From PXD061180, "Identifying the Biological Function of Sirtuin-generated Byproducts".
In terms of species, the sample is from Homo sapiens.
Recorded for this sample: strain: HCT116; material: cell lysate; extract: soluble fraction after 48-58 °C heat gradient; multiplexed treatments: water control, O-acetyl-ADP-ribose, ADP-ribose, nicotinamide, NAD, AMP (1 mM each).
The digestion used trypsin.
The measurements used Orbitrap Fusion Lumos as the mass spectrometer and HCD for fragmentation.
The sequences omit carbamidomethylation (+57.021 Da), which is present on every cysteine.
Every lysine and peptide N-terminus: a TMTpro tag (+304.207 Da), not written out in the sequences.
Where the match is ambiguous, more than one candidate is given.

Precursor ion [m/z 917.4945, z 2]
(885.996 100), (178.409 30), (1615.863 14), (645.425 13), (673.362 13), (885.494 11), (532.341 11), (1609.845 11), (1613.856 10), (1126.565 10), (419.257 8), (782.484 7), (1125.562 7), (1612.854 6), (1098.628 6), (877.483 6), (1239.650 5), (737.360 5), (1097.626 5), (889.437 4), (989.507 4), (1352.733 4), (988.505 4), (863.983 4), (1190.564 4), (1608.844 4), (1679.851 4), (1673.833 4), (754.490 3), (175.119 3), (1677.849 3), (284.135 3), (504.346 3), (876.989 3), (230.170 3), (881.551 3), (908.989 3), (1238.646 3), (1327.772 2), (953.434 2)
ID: NLLHVTDTGVGM(ox)TR [very high, 99%]
PTMs: oxidation on M12
Chemical formula: C71[13C]7H133N21[15N]2O25S
Calculated mass: 1832.9739 Da
Mass error: +0.3 ppm
Share of listed intensity explained: 34%
Bond coverage: 7 of 13
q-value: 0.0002
From protein: Endoplasmin (HSP90B1, P14625)
Protein positions: 143-156
Taxon: Homo sapiens
Observed mass: 1832.974 Da
Assignments: y1 175.12; y7 737.36; y9 953.43; b1 419.26; b2 532.34; b3 645.43; b4 782.48; b5 881.55; b7 1097.63; y7-CH4SO 673.36; y9-CH4SO 889.44; y10-CH4SO 988.51; y11-CH4SO 1125.56; y12-CH4SO 1238.65; a2 504.35; a4 754.49; prec-CH4SO++ 885.49; prec-NH3++ 908.99; y10-CH4SO isotope 989.51; b7 isotope 1098.63